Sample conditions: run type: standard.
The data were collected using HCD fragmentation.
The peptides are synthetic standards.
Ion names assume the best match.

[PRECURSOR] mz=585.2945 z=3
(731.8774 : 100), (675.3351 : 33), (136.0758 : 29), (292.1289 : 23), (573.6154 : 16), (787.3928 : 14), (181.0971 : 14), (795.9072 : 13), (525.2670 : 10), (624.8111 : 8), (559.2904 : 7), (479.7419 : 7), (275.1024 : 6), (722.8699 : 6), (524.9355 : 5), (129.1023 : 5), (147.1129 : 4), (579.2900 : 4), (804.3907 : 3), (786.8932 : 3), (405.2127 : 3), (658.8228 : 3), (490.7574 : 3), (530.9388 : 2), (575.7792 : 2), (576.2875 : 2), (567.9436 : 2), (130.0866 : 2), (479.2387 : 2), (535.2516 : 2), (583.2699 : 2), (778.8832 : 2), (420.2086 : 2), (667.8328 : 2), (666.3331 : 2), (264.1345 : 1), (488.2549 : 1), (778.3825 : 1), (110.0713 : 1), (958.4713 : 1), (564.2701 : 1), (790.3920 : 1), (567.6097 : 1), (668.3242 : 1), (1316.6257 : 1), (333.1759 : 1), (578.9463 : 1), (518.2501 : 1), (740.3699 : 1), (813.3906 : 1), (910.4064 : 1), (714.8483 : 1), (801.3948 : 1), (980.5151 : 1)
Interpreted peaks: 110.0713 H immonium, 129.1023 y(1)-H2O, 130.0866 y(1)-NH3, 136.0758 Y immonium, 147.1129 y(1), 264.1345 a(2), 275.1024 b(2)-NH3, 292.1289 b(2), 333.1759 y(3), 405.2127 b(3), 420.2086 y(4), 488.2549 b(4)-H2O, 490.7574 y(8)²⁺, 530.9388 y(13)³⁺, 559.2904 y(9)²⁺, 579.2900 precursor-H2O³⁺, 583.2699 y(5), 624.8111 y(10)²⁺, 666.3331 y(11)-H2O²⁺, 667.8328 b(10)²⁺, 675.3351 y(11)²⁺, 722.8699 y(12)-H2O²⁺, 731.8774 y(12)²⁺, 786.8932 y(13)-H2O²⁺, 787.3928 y(13)-NH3²⁺, 795.9072 y(13)²⁺, 804.3907 b(13)²⁺, 980.5151 y(8)
Sequences that fit: {"YQLTMHQRIYSGEK": 0.99}
Modifications: none | Molecular formula: C77H120N22O23S | Cleavages seen: 10 of 13 | Observed mass: 1752.862 Da | Stretches of unproven order: Q7-I9, G12-E13